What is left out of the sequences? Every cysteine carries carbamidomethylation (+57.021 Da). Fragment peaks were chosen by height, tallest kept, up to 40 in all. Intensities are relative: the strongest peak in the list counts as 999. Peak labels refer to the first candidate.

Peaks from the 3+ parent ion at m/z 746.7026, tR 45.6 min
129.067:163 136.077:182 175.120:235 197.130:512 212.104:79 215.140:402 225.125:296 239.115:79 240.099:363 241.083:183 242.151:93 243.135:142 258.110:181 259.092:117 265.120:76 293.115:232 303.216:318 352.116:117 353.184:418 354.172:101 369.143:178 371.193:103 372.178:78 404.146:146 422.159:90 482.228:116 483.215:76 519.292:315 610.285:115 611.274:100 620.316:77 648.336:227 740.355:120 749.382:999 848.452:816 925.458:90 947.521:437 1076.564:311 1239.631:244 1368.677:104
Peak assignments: {"136.077": "immonium Y", "175.120": "y1", "215.140": "a2", "225.125": "b2-H2O", "241.083": "internal Q[Deamidated]E-H2O", "242.151": "internal LQ", "243.135": "b2", "258.110": "internal QQ[Deamidated]", "259.092": "internal Q[Deamidated]E", "265.120": "internal EY-CO", "293.115": "internal EY", "303.216": "y2", "353.184": "b3-H2O", "354.172": "b3-NH3", "371.193": "b3", "372.178": "internal Q[Deamidated]EL", "404.146": "internal EYE-H2O", "422.159": "internal EYE", "482.228": "b4-H2O", "483.215": "b4-NH3", "519.292": "y4", "611.274": "b5-H2O", "620.316": "y10^2", "648.336": "y5", "740.355": "y12-NH3^2", "749.382": "y6", "848.452": "y7", "925.458": "y15-H2O^2", "947.521": "y8", "1076.564": "y9", "1239.631": "y10", "1368.677": "y11"}
Matches:
1) ELQQ[Deamidated]ELQEYEVVTESEKR | long shot, 35%
2) ELQQELQ[Deamidated]EYEVVTESEKR | long shot, 30%
3) ELQQELQEYEVVTESEKR isolated at M+1 | long shot, 20%
4) ELQ[Deamidated]QELQEYEVVTESEKR | long shot, 10%
Organism: Homo sapiens | Measured neutral mass: 2237.086 Da

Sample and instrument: The biological material was derived from Homo sapiens. Digestion enzyme: trypsin. Method used for fragmentation: HCD.